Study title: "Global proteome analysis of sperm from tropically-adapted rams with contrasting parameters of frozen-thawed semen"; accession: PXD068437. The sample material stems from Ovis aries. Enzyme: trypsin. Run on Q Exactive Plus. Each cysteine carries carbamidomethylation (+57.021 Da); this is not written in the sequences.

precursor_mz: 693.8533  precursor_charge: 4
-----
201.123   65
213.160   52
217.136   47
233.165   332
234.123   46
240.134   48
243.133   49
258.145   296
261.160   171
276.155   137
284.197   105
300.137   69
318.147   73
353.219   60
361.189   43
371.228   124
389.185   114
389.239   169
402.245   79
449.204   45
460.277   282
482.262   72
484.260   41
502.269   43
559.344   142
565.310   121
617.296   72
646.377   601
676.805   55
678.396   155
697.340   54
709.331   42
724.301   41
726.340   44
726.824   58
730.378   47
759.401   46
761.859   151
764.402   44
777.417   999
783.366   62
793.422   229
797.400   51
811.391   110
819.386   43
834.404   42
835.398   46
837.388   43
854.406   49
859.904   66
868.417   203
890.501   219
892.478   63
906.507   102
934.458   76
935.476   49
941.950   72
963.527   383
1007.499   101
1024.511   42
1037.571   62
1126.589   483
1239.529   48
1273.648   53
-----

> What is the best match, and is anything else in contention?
{"GLLSQQHQDKEEEVNFLMSVALEK": "near certain"}

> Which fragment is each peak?
internal LS 201.123
internal FL-CO 233.165
internal LE 243.133
y2-H2O 258.145
internal FL 261.160
y2 276.155
b3 284.197
internal MSV-H2O 300.137
internal MSV 318.147
b4-H2O 353.219
internal VNF 361.189
b4 371.228
internal MSVA 389.185
y3 389.239
y4 460.277
b5-NH3 482.262
y5 559.344
y6 646.377
b12^2 697.340
y7-H2O 759.401
b13^2 761.859
b7 764.402
y7 777.417
b14^2 811.391
b15-NH3^2 859.904
b15^2 868.417
y8 890.501
b16^2 941.950
b9 1007.499
y9 1037.571

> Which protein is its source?
Uncharacterized protein (LOC105613829, A0AC11CB06), residues 442 to 465 (shared; other genes: 1).

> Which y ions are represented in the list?
y2, y3, y4, y5, y6, y7, y8 and y9.

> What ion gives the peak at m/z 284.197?
m/z 284.197: b3, the first 3 residues (GLL), charge 1+.